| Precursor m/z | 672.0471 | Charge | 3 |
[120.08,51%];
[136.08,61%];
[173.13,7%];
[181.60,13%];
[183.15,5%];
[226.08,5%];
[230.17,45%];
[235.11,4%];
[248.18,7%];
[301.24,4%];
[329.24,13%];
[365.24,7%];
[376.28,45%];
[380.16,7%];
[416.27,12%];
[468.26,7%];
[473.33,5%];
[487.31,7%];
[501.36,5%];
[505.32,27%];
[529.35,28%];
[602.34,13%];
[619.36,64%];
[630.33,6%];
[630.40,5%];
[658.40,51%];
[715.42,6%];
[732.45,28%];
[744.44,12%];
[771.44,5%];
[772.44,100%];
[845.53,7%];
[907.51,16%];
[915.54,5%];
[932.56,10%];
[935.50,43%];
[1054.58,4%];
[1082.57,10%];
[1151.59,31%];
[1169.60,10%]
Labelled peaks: {"120.08": "imm. F", "136.08": "imm. Y", "230.17": "intact tag", "235.11": "internal FS", "301.24": "a1", "329.24": "b1", "376.28": "y1", "416.27": "b2", "487.31": "y2-H2O", "501.36": "a3", "505.32": "y2", "529.35": "b3", "602.34": "y3-NH3", "619.36": "y3", "630.40": "a4", "658.40": "b4", "715.42": "y4-NH3", "732.45": "y4", "744.44": "a5", "772.44": "b5", "845.53": "y5", "907.51": "a6", "915.54": "y6-NH3", "932.56": "y6", "935.50": "b6", "1054.58": "a7", "1082.57": "b7", "1151.59": "b8-H2O", "1169.60": "b8"}
Top hit: [TMT6plex]-VSLENYFSLLNEK[TMT6plex]
Reliability: 99%
PTMs: a TMT 6/10/11-plex tag on the N-terminus and a TMT 6/10/11-plex tag on K13
Formula: C87[13C]8H150N18[15N]2O27
Monoisotopic mass: 2013.1188 Da
Precursor mass error: +0.3 ppm
Explained intensity: 91%
Bonds covered: 12 of 12
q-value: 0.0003
Protein match: Tetraspanin (Tspan6, A0A8I6A7Q5)
Residues: 44-56
Precursor neutral mass: 2013.119 Da
Order not shown by the fragments: none

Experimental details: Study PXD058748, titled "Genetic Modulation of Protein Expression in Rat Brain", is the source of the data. The material is from Rattus norvegicus. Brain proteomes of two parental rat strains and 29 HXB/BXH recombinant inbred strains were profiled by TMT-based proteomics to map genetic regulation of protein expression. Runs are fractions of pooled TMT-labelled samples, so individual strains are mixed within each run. Sample conditions: material: whole brain. Protease used: trypsin. Acquisition details: instrument Orbitrap Fusion, fragmentation HCD.